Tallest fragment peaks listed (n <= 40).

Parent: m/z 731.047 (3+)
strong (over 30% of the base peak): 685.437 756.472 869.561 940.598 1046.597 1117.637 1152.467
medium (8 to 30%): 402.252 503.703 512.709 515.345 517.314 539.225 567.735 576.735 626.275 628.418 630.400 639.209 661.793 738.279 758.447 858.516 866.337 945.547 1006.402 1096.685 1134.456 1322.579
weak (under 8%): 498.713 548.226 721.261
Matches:
1. M(+15.99)FNDDVQGTAGVAIAGLLGAVR [99%]
Monoisotopic mass: 2190.1103 Da | Intensity explained: 60% | Backbone bonds with an ion: 11 of 21 | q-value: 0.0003 | Protein: NAD-dependent malic enzyme 1, mitochondrial (NAD-ME1, Q9SIU0) | Protein positions: 305-326 | Species: Arabidopsis thaliana | Measured neutral mass: 2190.119 Da | Order not shown by the fragments: M1-D5, G8-A10, G19-R22
Explained peaks: y4 = 402.252, y6 = 628.418, b5 = 639.209, y7 = 685.437, b6 = 738.279, y8 = 756.472, b7 = 866.337, y9 = 869.561, y10 = 940.598, b9-H2O = 1006.402, y12 = 1096.685, b11-H2O = 1134.456, b11 = 1152.467, b13 = 1322.579

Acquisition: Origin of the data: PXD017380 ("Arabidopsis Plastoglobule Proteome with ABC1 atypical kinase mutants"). This one is from Arabidopsis thaliana. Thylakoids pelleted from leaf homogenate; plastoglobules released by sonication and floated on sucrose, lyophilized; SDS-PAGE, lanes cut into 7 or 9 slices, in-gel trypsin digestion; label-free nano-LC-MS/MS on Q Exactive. The sample: strain: Col-0; time: 2.5 weeks growth; medium: soil, 16 hour photoperiod. Enzymatic digestion was performed using trypsin. Note that the instrument was Q Exactive.